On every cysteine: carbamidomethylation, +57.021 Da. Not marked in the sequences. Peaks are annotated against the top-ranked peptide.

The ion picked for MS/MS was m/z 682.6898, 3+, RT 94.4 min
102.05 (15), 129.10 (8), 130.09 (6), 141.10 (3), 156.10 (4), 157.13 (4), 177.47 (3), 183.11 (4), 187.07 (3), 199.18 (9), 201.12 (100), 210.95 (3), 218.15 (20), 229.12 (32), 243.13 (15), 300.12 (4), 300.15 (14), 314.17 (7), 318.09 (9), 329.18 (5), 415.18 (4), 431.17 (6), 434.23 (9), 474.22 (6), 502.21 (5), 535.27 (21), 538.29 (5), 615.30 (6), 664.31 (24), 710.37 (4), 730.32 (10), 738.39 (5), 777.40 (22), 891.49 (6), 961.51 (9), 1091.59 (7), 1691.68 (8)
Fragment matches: immonium E at 102.05, y1-H2O at 129.10, y1-NH3 at 130.09, internal AD at 187.07, a2 at 201.12, y2 at 218.15, b2 at 229.12, internal IE at 243.13, b3 at 300.15, internal IEA at 314.17, internal DSD at 318.09, y3-H2O at 329.18, b4 at 415.18, internal DSDL at 431.17, y4 at 434.23, a5 at 474.22, b5 at 502.21, y5 at 535.27, y6 at 664.31, b7 at 730.32, y7 at 777.40, y9 at 961.51
Sequences that fit:
1) DLADSDLIIEAILETSEAK (confidence 0.98)
Molecular formula: C88H148N20O35 | Theoretical neutral mass: 2045.0416 Da | Explained intensity: 82% | Bonds covered: 11 of 18 | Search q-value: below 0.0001 | Protein: 3-hydroxybutyryl-CoA dehydrogenase (HMPREF9195_00258, A0AA87TFI9) | Measured neutral mass: 2045.048 Da | Order not fixed by the main ion series: D1-L2, D6-L7, I8-E10, A11-I12, S16-E17, A18-K19

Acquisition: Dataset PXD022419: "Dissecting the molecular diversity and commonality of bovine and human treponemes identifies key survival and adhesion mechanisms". Conditions of this sample: material: cell pellet. The proteins had been digested by trypsin. Acquisition instrument: Q Exactive.